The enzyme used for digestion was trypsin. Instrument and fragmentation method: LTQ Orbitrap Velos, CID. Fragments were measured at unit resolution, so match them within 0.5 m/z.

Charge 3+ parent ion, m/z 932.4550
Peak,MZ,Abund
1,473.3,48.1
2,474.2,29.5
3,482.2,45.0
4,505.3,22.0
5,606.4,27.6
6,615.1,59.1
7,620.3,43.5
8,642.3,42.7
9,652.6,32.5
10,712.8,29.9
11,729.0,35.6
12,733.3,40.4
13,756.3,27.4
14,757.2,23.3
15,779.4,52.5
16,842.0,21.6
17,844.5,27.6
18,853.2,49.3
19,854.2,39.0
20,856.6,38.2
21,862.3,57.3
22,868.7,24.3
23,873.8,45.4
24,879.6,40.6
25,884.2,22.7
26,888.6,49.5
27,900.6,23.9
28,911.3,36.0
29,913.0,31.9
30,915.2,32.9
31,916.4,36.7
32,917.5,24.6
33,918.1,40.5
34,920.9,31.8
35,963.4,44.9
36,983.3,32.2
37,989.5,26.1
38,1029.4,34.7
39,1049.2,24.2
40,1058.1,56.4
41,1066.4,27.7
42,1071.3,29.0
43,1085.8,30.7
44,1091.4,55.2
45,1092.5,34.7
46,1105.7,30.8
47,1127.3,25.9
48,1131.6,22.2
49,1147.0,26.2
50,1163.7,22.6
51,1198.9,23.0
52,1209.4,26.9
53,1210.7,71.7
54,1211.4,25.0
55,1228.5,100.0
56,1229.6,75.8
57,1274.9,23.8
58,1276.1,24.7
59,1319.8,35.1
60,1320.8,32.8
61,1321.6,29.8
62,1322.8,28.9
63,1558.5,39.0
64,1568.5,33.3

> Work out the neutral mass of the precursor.
2794.343 Da = 3 × (m/z − 1.00728).

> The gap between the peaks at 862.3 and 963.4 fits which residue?
The peaks are 101.1 apart, matching threonine (T) with residue mass 101.0.

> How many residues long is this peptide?
Length: 18 residues.

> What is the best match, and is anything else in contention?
{"[TMT6plex]-MTGTLETQFTC[Nethylmaleimide]PFC[Nethylmaleimide]NHEK[TMT6plex]": "99%"}

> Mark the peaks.
ion	m/z
y7+	1228.5
y7+ isotope	1229.6
b17++	1210.7
b6+	862.3
b8+	1091.4
y9++	779.4
y10++	853.2
b7+	963.4
b4+ or b9++	620.3
y3+	642.3
b5+	733.3
y8++	729.0
b8+ isotope	1092.5
y4+	756.3
y6+	1131.6
y2+	505.3

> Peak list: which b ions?
b5, b6, b7, b8 and b17.

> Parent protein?
Transcription elongation factor 1 homolog (Elof1, P60003), residues 16 to 33.

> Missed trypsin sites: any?
No, none.